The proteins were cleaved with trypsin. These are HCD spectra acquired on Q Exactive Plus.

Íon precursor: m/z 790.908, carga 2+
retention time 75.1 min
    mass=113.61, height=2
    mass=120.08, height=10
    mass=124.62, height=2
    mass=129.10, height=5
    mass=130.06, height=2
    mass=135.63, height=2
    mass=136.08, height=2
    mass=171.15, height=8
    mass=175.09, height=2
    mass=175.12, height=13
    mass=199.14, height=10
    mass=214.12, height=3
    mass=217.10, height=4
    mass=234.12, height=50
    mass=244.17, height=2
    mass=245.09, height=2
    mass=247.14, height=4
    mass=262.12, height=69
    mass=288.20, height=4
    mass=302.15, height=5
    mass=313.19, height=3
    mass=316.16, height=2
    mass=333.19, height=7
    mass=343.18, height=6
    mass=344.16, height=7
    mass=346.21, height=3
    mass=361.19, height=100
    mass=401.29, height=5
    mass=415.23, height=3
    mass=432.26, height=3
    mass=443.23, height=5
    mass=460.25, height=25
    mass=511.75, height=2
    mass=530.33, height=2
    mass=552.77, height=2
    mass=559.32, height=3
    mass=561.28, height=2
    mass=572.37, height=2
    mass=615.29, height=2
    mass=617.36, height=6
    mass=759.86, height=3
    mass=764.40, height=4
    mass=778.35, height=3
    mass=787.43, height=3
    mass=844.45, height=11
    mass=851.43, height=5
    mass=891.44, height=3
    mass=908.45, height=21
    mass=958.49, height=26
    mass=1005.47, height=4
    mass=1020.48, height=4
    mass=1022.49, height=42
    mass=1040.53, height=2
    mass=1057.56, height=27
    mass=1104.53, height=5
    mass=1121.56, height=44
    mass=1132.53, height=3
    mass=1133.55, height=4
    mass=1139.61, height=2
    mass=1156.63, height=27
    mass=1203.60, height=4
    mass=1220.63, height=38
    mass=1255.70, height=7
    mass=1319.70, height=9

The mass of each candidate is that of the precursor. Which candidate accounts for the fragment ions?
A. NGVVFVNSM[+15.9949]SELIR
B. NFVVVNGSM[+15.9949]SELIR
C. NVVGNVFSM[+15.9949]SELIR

Choice B (NFVVVNGSM[+15.9949]SELIR).

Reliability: confident
Annotation: {"imm F": 120.08, "internal VV-CO": 171.15, "y_1": 175.12, "internal VV": 199.14, "internal VN": 214.12, "a_2": 234.12, "b_2-NH3": 245.09, "internal FV": 247.14, "b_2": 262.12, "y_2": 288.20, "internal VVN": 313.19, "a_3": 333.19, "b_3-H2O": 343.18, "b_3-NH3": 344.16, "internal FVV": 346.21, "b_3": 361.19, "y_3": 401.29, "a_4": 432.26, "b_4-NH3": 443.23, "b_4": 460.25, "y_9++": 511.75, "y_4": 530.33, "y_10-NH3++": 552.77, "b_5": 559.32, "y_10++": 561.28, "y_5": 617.36, "y_6": 764.40, "y_7-CH4SO": 787.43, "y_8-CH4SO": 844.45, "y_7": 851.43, "y_8": 908.45, "y_9-CH4SO": 958.49, "y_9-NH3": 1005.47, "y_9": 1022.49, "y_10-CH4SO": 1057.56, "y_10-NH3": 1104.53, "y_10": 1121.56, "y_11-CH4SO": 1156.63, "y_11-NH3": 1203.60, "y_11": 1220.63, "y_12-CH4SO": 1255.70, "y_12": 1319.70}